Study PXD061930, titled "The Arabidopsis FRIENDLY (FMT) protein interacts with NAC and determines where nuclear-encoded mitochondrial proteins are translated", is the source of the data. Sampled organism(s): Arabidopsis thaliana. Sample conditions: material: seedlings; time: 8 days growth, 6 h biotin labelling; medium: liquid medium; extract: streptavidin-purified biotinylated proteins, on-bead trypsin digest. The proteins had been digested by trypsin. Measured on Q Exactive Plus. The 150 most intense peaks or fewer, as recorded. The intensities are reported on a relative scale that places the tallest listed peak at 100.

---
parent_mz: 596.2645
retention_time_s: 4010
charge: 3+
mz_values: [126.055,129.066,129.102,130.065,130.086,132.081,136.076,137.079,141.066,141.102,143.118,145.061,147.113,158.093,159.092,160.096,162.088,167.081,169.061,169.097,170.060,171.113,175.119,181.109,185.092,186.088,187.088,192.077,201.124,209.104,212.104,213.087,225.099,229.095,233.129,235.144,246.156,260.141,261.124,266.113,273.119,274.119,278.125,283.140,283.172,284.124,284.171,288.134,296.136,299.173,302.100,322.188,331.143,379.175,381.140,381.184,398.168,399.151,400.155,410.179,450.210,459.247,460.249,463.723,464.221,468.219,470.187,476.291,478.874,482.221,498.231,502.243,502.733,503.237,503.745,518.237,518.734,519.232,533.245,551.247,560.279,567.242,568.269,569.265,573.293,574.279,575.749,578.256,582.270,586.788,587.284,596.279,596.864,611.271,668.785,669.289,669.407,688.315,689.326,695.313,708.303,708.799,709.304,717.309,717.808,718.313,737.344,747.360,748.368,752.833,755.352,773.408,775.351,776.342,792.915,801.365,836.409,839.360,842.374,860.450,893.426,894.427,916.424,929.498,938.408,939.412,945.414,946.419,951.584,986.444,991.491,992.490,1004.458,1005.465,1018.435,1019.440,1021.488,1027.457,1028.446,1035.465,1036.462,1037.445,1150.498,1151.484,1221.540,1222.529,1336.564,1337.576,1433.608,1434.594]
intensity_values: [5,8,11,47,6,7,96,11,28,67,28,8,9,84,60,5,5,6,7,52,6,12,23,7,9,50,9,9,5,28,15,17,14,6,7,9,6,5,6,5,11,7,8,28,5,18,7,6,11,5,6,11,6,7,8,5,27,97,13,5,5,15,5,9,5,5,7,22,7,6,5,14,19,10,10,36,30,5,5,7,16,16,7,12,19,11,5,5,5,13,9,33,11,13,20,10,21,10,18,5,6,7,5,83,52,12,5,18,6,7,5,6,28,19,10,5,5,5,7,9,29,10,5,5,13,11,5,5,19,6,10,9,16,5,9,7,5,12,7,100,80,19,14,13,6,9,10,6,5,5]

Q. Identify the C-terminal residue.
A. Arginine [R].

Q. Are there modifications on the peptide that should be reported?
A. Yes. Mods: deamidation on N6.

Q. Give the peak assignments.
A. y8 at 1035.465; internal PN(deam)AD at 399.151; Imm-Y at 136.076; a2 at 158.093; y12^2 at 717.309; y8 M+1 at 1036.462; y12^2 M+1 at 717.808; b2 at 186.088; y8^2 at 518.237; y8^2 M+1 at 518.734; y6 at 775.351; b3 at 283.140; y1 at 175.119; y11^2 at 668.785; y4 at 573.293; internal APN(deam) at 284.124; y9-NH3^2 at 567.242; y3 at 459.247; y9 at 1150.498; y7 at 938.408; internal PN(deam)AD M+1 at 400.155; y10^2 at 611.271; y12^2 M+2 at 718.313; y2 at 322.188; y7 M+1 at 939.412; Imm-Y M+1 at 137.079; y5 at 688.315; y11^2 M+1 at 669.289; y11 at 1336.564; y8-NH3 at 1018.435; b2-NH3 at 169.061; y6-H2O^2 at 379.175; y13^2 at 752.833; y12-NH3^2 at 708.799; y8-NH3 M+1 at 1019.440; internal N(deam)AD at 302.100; y10 at 1221.540; y11 M+1 at 1337.576; y12-H2O^2 at 708.303; y12-NH3^2 M+1 at 709.304; y12 at 1433.608; b3-NH3 at 266.113; y8^2 M+2 at 519.232; y9^2 at 575.749; y3 M+1 at 460.249; y14^2 at 801.365

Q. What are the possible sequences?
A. NAPAPN(deam)ADPYSDNHFR
Certainty: 99%
Runners-up: none

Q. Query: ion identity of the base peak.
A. Identity of m/z 1035.465: y8 - the last 8 residues (PYSDNHFR), charge 1+.

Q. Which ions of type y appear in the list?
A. y1, y2, y3, y4, y5, y6, y7, y8, y9, y10, y11, y12, y13 and y14.

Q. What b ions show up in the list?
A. b2 and b3.